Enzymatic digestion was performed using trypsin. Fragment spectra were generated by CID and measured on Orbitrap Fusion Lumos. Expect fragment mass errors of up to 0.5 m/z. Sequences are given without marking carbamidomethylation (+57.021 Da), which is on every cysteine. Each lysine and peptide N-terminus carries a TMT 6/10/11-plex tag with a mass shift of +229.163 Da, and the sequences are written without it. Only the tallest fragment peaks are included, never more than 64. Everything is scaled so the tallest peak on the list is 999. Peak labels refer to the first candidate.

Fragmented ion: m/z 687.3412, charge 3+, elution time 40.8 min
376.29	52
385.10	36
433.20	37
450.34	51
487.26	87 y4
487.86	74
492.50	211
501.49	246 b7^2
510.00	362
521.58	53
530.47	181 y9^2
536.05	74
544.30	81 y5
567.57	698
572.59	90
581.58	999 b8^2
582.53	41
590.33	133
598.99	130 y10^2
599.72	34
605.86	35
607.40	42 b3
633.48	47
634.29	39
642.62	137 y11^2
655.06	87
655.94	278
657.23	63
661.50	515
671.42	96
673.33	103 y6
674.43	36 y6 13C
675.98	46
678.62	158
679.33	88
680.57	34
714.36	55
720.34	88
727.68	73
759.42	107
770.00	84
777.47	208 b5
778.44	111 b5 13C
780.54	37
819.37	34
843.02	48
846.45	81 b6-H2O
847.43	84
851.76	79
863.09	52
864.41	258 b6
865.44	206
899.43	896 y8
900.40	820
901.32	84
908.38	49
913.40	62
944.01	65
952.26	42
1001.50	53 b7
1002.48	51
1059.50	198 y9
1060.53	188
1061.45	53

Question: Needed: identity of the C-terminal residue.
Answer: It is arginine (R).

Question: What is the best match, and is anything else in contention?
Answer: {"FTEAVSHCPEEGQLAR": "99%"}